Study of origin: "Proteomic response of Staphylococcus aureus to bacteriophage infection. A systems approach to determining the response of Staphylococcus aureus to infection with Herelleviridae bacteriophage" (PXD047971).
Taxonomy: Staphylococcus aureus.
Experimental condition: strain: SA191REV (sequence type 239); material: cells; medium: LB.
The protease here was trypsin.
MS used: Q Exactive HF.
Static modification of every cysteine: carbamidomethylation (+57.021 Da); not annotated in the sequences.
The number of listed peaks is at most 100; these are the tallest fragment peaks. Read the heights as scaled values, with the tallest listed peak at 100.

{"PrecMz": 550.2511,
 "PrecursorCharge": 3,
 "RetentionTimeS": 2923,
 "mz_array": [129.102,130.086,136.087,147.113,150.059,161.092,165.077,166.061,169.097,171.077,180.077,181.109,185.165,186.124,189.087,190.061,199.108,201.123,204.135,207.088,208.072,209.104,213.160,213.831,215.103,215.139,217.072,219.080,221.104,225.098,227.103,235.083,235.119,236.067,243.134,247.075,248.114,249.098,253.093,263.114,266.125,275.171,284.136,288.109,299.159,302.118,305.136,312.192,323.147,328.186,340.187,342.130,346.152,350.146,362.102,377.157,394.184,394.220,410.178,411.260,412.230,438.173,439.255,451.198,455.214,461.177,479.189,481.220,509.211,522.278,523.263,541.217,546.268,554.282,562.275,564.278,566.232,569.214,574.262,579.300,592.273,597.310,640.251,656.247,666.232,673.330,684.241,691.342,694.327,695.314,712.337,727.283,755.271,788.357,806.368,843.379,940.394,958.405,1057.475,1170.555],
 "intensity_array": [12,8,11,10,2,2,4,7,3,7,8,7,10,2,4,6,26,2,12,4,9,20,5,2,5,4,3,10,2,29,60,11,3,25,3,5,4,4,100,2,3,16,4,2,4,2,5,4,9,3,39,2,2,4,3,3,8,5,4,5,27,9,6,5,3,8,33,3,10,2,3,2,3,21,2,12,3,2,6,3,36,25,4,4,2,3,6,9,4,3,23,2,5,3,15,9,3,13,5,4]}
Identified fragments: y1 147.113 | y2 204.135 | y3 275.171 | y4 412.230 | y6 597.310 | y6++ 299.159 | y7 712.337 | y8 843.379 | y9 958.405 | y10 1057.475 | y11 1170.555 | b2 253.093 | b3 350.146 | b4 479.189 | b5 592.273 | b6 691.342 | b7 806.368 | y1-H2O 129.102 | y1-NH3 130.086 | y2-H2O 186.124 | y4-H2O 394.220 | y5-NH3 523.263 | y7-H2O 694.327 | y7-NH3 695.314 | y9-H2O 940.394 | b2-H2O 235.083 | b4-H2O 461.177 | b5-H2O 574.262 | b6-H2O 673.330 | b7-H2O 788.357 | a2 225.098 | a5 564.278 | internal HA-CO 181.109 | internal LV-CO 185.165 | internal PE-CO 199.108 | internal HA 209.104 | internal LV 213.160 | internal VD 215.103 | internal EL-CO 215.139 | internal DM-CO 219.080 | internal PE 227.103 | internal HP 235.119 | internal EL 243.134 | internal DM 247.075 | internal QH 266.125 | internal GQH 323.147 | internal LVD 328.186 | internal PEL 340.187 | internal DMD 362.102 | internal GQHA 394.184 | internal DGQH 438.173 | internal PELV 439.255 | internal PELVD 554.282
Proposed sequence: DHPELVDMDGQHAGK [very high]
Elemental formula: C68H105N21O25S; Calculated monoisotopic mass: 1647.7311 Da; Error: +0.2 ppm; Explained intensity: 78%; Bond coverage: 12 of 14; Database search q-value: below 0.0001; Measured neutral mass: 1647.731 Da; Order taken from the database: D1-H2, G10-Q11